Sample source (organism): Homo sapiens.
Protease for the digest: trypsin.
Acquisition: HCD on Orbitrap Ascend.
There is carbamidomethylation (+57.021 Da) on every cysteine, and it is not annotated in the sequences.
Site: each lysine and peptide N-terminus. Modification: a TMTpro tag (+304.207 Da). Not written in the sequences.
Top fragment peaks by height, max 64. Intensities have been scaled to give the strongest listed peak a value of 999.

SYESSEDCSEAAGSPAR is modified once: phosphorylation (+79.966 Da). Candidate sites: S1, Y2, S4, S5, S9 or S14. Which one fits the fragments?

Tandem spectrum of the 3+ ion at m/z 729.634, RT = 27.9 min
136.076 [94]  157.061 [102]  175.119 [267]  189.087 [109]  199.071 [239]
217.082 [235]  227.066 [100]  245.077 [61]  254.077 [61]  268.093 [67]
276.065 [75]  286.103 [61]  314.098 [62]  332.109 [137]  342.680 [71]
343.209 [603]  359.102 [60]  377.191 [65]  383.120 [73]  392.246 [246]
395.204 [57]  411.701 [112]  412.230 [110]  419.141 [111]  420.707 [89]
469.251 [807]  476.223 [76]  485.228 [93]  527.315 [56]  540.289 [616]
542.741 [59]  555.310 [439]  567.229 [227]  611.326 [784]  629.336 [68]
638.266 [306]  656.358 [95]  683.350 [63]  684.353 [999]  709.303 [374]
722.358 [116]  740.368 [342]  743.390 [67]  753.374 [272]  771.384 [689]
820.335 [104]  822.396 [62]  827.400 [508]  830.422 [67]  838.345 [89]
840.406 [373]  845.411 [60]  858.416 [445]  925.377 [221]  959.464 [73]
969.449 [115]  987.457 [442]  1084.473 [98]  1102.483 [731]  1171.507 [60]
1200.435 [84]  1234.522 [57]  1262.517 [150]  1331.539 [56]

The peptide is SYESSEDCSEAAGS(ph)PAR; the site is S14. S14 fits y5 at 567.229, y6 at 638.266 and y7 at 709.303; the alternative, S9, fails to. Checked against b5 at 858.416, b6 at 987.457 and b7 at 1102.483: S14 fits, no fit for S5. Putting the modification on S14 matches b4 at 771.384, b5 at 858.416 and b7 at 1102.483; putting it on S4 does not.

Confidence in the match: 99%
Interpreted peaks:
y1 175.119
y3 343.209
y5 567.229
y6 638.266
y7 709.303
y8 838.345
y9 925.377
y11 1200.435
b1 392.246
b2 555.310
b3 684.353
b4 771.384
b5 858.416
b6 987.457
b7 1102.483
b8 1262.517
y4-98 412.230
y5-98 469.251
y6-98 540.289
y7-98 611.326
y8-98 740.368
y8-18 820.335
y9-98 827.400
b4-18 753.374
b5-18 840.406
b6-18 969.449
b7-18 1084.473
b9-18 1331.539
a2 527.315
a3 656.358
a4 743.390
a5 830.422
a6 959.464
a8 1234.522
int. ES-28 189.087
int. ES-18 199.071
int. ES 217.082
int. ED-18 227.066
int. ED 245.077
int. DC 276.065
int. SED-18 314.098
int. SED 332.109
int. SSED 419.141
Imm-Y 136.076